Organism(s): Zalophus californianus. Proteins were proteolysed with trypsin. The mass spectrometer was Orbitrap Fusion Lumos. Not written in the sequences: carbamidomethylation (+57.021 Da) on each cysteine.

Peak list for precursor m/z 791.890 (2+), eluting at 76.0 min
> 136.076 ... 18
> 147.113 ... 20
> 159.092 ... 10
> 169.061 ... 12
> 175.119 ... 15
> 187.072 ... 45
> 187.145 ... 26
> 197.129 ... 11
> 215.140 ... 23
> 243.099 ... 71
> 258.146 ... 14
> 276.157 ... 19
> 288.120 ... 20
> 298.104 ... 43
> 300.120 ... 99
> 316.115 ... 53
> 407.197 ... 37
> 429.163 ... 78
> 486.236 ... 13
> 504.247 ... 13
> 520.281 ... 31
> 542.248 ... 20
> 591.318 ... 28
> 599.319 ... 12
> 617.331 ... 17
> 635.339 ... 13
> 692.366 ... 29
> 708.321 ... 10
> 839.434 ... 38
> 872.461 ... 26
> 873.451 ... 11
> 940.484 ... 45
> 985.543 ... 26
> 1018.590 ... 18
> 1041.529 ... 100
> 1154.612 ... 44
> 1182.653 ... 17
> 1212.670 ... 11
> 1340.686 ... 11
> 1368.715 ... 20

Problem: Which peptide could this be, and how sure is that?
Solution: (+42.01)-AEGEITTFTALMEK
Conf.: 0.99

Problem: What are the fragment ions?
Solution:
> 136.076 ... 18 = n/a
> 147.113 ... 20 = y1
> 159.092 ... 10 = n/a
> 169.061 ... 12 = int(EG-H2O)
> 175.119 ... 15 = n/a
> 187.072 ... 45 = int(EG)
> 187.145 ... 26 = int(IT-CO)
> 197.129 ... 11 = int(IT-H2O)
> 215.140 ... 23 = int(IT)
> 243.099 ... 71 = b2
> 258.146 ... 14 = y2-H2O
> 276.157 ... 19 = y2
> 288.120 ... 20 = n/a
> 298.104 ... 43 = int(EGE-H2O)
> 300.120 ... 99 = b3
> 316.115 ... 53 = int(EGE)
> 407.197 ... 37 = y3
> 429.163 ... 78 = b4
> 486.236 ... 13 = n/a
> 504.247 ... 13 = n/a
> 520.281 ... 31 = y4
> 542.248 ... 20 = b5
> 591.318 ... 28 = y5
> 599.319 ... 12 = n/a
> 617.331 ... 17 = n/a
> 635.339 ... 13 = n/a
> 692.366 ... 29 = y6
> 708.321 ... 10 = n/a
> 839.434 ... 38 = y7
> 872.461 ... 26 = n/a
> 873.451 ... 11 = n/a
> 940.484 ... 45 = y8
> 985.543 ... 26 = n/a
> 1018.590 ... 18 = n/a
> 1041.529 ... 100 = y9
> 1154.612 ... 44 = y10
> 1182.653 ... 17 = n/a
> 1212.670 ... 11 = n/a
> 1340.686 ... 11 = y12
> 1368.715 ... 20 = n/a

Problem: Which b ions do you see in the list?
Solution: b2, b3, b4 and b5.

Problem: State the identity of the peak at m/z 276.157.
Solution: m/z 276.157: y2, the last 2 residues (EK), charge 1+.

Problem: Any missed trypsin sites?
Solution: None were missed.